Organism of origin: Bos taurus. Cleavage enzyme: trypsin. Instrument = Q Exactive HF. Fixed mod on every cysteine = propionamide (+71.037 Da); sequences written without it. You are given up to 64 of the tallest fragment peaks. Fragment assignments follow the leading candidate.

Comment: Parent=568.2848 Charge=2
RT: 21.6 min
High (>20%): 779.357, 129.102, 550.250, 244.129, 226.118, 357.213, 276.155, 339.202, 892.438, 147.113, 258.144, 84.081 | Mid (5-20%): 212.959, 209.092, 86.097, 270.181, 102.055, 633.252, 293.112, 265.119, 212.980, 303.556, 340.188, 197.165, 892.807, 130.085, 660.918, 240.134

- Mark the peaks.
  {"Imm-K-17": 84.081, "Imm-L/I": 86.097, "Imm-E": 102.055, "y1-18": 129.102, "y1-17": 130.085, "y1": 147.113, "b2-18": 226.118, "b2": 244.129, "y2-18": 258.144, "internal-YE-28": 265.119, "y2": 276.155, "internal-YE": 293.112, "b3-18": 339.202, "b3-17": 340.188, "b3": 357.213, "y4-18": 550.250, "internal-PNYEE": 633.252, "y6": 779.357, "y7": 892.438}

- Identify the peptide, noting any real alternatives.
  DKLPNYEEK
P(correct): 0.99